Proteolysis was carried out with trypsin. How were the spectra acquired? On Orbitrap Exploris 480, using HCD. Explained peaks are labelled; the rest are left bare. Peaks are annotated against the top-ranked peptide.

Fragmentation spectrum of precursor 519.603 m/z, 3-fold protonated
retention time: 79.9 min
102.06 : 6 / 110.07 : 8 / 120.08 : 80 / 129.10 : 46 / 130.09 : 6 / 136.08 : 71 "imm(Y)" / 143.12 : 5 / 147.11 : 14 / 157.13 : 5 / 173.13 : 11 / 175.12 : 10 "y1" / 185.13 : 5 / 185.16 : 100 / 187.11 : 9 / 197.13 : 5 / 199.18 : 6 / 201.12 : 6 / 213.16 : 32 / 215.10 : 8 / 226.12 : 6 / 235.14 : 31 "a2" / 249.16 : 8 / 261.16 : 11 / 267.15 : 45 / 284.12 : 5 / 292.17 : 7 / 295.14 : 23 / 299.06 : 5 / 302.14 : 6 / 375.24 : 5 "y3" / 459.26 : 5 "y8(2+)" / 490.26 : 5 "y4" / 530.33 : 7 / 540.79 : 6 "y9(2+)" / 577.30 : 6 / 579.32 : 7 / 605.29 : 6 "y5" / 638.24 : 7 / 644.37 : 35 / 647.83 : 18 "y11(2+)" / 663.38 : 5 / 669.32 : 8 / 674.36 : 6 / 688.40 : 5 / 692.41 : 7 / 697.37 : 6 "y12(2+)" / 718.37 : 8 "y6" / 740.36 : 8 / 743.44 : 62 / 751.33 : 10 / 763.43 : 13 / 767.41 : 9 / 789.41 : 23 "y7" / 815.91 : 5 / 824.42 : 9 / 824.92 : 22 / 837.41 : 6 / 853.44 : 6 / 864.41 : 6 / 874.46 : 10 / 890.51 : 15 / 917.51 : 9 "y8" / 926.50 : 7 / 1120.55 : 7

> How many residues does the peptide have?
It has 13 residues.

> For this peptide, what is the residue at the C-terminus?
Arginine (R)

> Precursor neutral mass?
Take the m/z, subtract 1.00728, multiply what remains by 3, and you get 1555.787 Da.

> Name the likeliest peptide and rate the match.
YVDVYKALDDISR (0.99)